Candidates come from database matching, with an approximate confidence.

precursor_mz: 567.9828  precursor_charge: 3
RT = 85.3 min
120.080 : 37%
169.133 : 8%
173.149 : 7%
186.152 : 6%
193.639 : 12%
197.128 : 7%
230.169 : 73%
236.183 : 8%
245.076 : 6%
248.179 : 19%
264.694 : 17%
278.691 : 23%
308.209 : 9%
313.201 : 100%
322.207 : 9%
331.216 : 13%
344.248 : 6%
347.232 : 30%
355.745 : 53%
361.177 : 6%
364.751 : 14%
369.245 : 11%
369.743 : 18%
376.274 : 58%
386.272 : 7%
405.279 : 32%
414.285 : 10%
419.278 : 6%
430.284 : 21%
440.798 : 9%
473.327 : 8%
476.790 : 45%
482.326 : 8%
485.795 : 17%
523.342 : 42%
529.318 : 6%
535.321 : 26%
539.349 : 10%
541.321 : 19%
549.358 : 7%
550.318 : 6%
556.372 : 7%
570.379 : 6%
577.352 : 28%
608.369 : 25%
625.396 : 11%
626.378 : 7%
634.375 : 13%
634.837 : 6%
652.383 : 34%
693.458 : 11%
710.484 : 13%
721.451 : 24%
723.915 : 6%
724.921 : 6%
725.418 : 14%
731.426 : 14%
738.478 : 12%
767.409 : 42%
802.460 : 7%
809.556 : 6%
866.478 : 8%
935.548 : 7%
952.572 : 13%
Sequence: (tmt)-RLGS(ph)LVDEFK(tmt) (confidence 0.99)
Modified residues: a TMT 6/10/11-plex tag on the N-terminus, phosphorylation on S4 and a TMT 6/10/11-plex tag on K10 | Calculated monoisotopic mass: 1700.9268 Da | Matched intensity: 53% | Bonds covered: 7 of 9 | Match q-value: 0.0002 | Stretches of unproven order: L2-G3, S4-L5
Assigned peaks:
immonium F: 120.080
b1++: 193.639
intact tag: 230.169
int DE: 245.076
b3++: 278.691
b4-H3PO4++: 313.201
b5-H3PO4++: 369.743
y1+: 376.274
b1+: 386.272
b6-H3PO4++: 419.278
b7-H3PO4++: 476.790
b2-NH3+: 482.326
y2+: 523.342
precursor-H3PO4+++: 535.321
b3-NH3+: 539.349
b3+: 556.372
b4-H3PO4+: 625.396
y3-H2O+: 634.375
y3+: 652.383
b5-H3PO4+: 738.478
y4+: 767.409
y5+: 866.478
b7-H3PO4+: 952.572

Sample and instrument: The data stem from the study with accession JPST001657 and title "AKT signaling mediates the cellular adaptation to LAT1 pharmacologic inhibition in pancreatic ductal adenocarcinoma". Derived from Homo sapiens. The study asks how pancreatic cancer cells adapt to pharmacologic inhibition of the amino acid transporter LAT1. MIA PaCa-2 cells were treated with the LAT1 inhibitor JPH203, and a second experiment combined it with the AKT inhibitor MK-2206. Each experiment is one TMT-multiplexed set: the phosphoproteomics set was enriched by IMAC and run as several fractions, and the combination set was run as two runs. Enzyme used for proteolysis: trypsin. The spectra were recorded on Q Exactive.